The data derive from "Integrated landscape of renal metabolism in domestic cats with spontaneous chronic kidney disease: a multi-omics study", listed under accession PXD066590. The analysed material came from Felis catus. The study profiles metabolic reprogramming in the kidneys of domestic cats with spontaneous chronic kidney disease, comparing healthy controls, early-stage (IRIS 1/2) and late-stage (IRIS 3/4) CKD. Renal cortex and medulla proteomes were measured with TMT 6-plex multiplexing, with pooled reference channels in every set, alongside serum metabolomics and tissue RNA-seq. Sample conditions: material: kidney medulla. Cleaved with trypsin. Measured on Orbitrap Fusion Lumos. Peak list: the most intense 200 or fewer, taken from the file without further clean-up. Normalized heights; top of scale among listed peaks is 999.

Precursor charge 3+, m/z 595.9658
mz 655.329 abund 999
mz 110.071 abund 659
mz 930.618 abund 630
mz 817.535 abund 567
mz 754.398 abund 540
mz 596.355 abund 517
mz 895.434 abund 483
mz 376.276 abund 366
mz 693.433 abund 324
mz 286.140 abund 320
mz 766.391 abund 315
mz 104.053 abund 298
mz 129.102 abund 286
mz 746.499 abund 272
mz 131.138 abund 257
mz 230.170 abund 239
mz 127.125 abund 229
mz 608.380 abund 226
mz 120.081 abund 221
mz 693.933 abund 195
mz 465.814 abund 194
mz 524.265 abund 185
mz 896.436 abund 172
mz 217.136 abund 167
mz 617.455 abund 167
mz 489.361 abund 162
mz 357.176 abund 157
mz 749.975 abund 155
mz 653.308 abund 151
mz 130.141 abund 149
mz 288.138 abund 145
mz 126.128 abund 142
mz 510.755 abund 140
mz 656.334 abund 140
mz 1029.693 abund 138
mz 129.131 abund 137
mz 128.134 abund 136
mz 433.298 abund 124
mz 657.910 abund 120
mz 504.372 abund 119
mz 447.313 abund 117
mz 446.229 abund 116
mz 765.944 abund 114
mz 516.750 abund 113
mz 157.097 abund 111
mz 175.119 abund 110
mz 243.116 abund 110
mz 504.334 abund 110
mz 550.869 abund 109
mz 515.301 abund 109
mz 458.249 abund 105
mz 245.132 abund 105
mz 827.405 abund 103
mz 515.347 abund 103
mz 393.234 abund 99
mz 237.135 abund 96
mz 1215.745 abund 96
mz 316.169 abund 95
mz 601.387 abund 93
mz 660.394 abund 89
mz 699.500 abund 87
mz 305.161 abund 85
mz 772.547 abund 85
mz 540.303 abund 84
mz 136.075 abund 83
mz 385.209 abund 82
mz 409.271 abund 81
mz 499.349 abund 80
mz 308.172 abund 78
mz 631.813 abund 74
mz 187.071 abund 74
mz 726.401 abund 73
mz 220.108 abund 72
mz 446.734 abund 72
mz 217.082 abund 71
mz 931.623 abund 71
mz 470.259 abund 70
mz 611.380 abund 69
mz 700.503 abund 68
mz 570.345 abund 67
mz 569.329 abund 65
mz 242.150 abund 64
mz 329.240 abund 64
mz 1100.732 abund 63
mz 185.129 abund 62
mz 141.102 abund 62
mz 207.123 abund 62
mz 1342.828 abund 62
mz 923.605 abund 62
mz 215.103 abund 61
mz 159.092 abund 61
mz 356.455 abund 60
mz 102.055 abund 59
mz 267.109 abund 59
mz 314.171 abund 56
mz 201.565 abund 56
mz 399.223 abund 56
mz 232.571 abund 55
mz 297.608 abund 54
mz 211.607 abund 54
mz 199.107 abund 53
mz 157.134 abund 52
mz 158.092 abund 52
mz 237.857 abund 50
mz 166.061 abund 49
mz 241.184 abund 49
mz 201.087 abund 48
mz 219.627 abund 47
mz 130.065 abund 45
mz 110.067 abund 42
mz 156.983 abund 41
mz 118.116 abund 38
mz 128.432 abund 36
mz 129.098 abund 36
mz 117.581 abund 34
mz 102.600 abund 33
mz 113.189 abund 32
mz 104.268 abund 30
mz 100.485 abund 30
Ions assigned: 102.055 immonium E | 104.053 immonium M | 110.071 immonium H | 120.081 immonium F | 126.128 reporter ion | 127.125 reporter ion | 128.134 reporter ion | 129.131 reporter ion | 130.141 reporter ion | 131.138 reporter ion | 136.075 immonium Y | 158.092 y1-NH3 | 175.119 y1 | 230.170 whole tag | 305.161 y2-NH3 | 314.171 int LEA | 393.234 b1 | 446.229 b5²⁺ | 446.734 b5²⁺ 13C | 510.755 b6²⁺ | 516.750 y8²⁺ | 524.265 y4 | 540.303 b2 | 631.813 b8²⁺ | 653.308 y5 | 655.329 b3 | 656.334 b3 13C | 726.401 a4 | 754.398 b4 | 766.391 y6 | 895.434 y7 | 896.436 y7 13C
Plausible peptides:
1. [TMT6plex]-YFDVHELEAMFR, probability 99%
Modified residues: a TMT 6/10/11-plex tag on the N-terminus
Formula: C80[13C]4H121N18[15N]O22S
Monoisotopic mass: 1784.8759 Da
Source protein: SH3 domain-containing protein (MIA3, A0ABI7W3I9)
Organism: Felis catus
Residues the ladder does not order: A9-F11